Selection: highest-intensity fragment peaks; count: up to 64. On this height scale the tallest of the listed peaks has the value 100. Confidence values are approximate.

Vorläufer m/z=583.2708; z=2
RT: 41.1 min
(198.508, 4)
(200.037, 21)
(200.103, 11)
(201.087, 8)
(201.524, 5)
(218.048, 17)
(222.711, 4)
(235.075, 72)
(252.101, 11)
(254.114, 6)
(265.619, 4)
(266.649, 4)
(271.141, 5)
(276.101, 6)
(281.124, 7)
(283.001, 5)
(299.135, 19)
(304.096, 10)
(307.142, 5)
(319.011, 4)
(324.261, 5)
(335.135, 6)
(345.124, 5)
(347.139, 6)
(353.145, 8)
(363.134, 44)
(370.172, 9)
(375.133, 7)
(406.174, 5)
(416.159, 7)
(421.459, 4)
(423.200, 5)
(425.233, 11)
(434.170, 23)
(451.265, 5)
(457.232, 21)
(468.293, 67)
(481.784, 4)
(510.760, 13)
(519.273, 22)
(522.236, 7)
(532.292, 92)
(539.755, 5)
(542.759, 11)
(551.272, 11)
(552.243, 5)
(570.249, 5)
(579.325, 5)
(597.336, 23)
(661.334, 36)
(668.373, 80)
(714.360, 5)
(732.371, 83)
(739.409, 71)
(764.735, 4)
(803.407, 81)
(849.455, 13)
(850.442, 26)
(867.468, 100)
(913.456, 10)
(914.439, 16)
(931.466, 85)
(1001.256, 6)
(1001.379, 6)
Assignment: SM[Oxidation]QAAEPIM[Oxidation]R
Certainty: very high
PTMs: oxidation on M2 and oxidation on M9
Formula: C46H80N14O17S2
Calculated monoisotopic mass: 1164.5267 Da
Error: +0.3 ppm
Intensity explained: 79%
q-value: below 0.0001
Source protein: Uncharacterized protein (CT2245, Q8KAB8)
Species: Chlorobaculum tepidum
Precursor neutral mass: 1164.527 Da
Order not fixed by the main ion series: P7-R10
Assigned peaks: internal QA = 200.103, internal AE = 201.087, b2 = 235.075, internal QAA = 271.141, internal M[Oxidation]Q = 276.101, b3-CH4SO = 299.135, a3 = 335.135, b3-H2O = 345.124, internal M[Oxidation]QA = 347.139, b3 = 363.134, b4-CH4SO = 370.172, a4 = 406.174, b4-H2O = 416.159, b4 = 434.170, y8-H2O++ = 457.232, y4-CH4SO = 468.293, y4 = 532.292, y9++ = 539.755, precursor-CH4SO++ = 551.272, b6-CH4SO = 570.249, y5-CH4SO = 597.336, y5 = 661.334, y6-CH4SO = 668.373, y6-H2O = 714.360, y6 = 732.371, y7-CH4SO = 739.409, y7 = 803.407, y8-CH4SO = 867.468, y8-H2O = 913.456, y8-NH3 = 914.439, y8 = 931.466

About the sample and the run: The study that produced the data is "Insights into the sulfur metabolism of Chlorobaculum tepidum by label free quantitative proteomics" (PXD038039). organism=Chlorobaculum tepidum TLS. Sample conditions: material: whole cell lysate; time: 20 hours post incubation. Cleavage enzyme: trypsin. Precursors were fragmented using HCD.